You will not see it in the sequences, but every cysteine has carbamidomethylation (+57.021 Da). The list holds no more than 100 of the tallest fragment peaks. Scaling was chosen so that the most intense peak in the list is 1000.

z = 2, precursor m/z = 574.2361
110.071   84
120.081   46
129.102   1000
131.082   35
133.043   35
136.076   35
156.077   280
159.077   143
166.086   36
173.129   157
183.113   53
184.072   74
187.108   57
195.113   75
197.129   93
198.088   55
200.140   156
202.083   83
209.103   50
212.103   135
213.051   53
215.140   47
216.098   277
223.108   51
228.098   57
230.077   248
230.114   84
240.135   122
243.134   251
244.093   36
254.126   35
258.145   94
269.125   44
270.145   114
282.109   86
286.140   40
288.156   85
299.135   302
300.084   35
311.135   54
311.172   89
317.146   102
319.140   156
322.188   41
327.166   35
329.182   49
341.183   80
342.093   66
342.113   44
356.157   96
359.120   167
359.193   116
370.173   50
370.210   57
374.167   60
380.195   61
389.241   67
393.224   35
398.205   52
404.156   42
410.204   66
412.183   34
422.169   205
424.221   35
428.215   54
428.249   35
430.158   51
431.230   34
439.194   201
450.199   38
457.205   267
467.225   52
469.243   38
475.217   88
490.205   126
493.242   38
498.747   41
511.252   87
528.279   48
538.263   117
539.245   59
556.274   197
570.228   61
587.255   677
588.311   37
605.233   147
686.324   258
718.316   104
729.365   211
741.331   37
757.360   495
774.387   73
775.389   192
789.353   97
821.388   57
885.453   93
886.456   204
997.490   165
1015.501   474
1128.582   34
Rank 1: NDEALDGNYH
Assignment confidence: probable, 90%
Mods: none; Monoisotopic mass: 1146.4578 Da; Error: -0.1 ppm; Cleavages seen: 7 of 9; Organism: Caenorhabditis elegans; Peptide ends: one end was not made by the enzyme; Residues whose order the peaks leave open: N1-D2, G7-N8
Fragment assignments:
m/z 110.071: imm. H
m/z 136.076: imm. Y
m/z 156.077: y1
m/z 202.083: a2
m/z 213.051: b2-NH3
m/z 230.077: b2
m/z 319.140: y2
m/z 342.093: b3-NH3
m/z 359.120: b3
m/z 430.158: b4
m/z 490.205: y4
m/z 605.233: y5
m/z 718.316: y6
m/z 789.353: y7

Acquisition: The sample under study is from Caenorhabditis elegans. The sample: strain: syp-4::ha(ie29); gfp::cosa-1(meIs8); genotype: HA-tagged SYP-4, GFP-tagged COSA-1; material: meiotic nuclei from germline; time: young adult (48 hours after L1); medium: peptone-enriched nematode growth medium with E. coli OP50; treatment: bait: anti-HA antibody (SYP-4::HA); extract: anti-HA immunoprecipitation, in-gel digestion. The digesting enzyme was chymotrypsin.